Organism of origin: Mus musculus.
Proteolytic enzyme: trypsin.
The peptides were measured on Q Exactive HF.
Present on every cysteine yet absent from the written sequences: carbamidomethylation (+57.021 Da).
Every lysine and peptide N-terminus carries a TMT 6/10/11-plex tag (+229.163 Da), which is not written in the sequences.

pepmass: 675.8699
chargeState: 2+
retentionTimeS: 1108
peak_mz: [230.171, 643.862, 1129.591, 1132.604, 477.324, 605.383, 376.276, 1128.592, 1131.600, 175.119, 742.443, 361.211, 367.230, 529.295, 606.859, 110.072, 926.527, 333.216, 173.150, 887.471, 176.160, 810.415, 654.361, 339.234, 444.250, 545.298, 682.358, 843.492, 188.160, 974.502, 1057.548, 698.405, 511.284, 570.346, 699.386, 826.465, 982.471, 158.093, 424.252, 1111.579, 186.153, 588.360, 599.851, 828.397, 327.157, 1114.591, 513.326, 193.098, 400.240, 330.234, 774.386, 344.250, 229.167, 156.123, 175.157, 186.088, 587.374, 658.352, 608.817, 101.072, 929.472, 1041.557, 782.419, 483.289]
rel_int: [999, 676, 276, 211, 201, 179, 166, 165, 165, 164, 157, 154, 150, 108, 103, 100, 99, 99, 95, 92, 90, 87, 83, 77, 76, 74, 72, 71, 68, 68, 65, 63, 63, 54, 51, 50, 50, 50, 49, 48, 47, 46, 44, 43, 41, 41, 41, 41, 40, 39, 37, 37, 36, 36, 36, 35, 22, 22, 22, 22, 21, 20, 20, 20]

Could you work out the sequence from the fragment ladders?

For the precursor at m/z 675.8699 in charge state 2+, the neutral mass is 1349.725 Da.

Here is the y series, read from the C-terminus and starting from water plus a proton (19.018):
y1 376.276: +357.258 = K(+229.16)
y2 477.324: +101.048 = T
y3 605.383: +128.059 = Q
y4 742.443: +137.060 = H
y5 843.492: +101.049 = T
From the final y ion to the whole peptide (MH+): 507.24 = possibly D + Y, or M + M(+15.99), after taking off the terminal +229.16 (order not shown)

Reading, N- to C-terminus: <gap 507.24>THQTK (unresolved stretches are given as masses).

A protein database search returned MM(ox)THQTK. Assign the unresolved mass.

- (tmt)-MM(ox): calculated 507.239, observed 507.24
The peptide's calculated mass is 1349.720 Da.

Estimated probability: 0.95
Ion assignments: intact tag = 230.171, y2 = 477.324, y3 = 605.383, y1 = 376.276, y4 = 742.443, b1 = 361.211, imm(H) = 110.072, y6-CH4SO = 926.527, a1 = 333.216, b5-CH4SO = 810.415, b2-CH4SO = 444.250, b3-CH4SO = 545.298, b4-CH4SO = 682.358, y5 = 843.492, y5-NH3 = 826.465, y3-NH3 = 588.360, y3-H2O = 587.374, imm(Q) = 101.072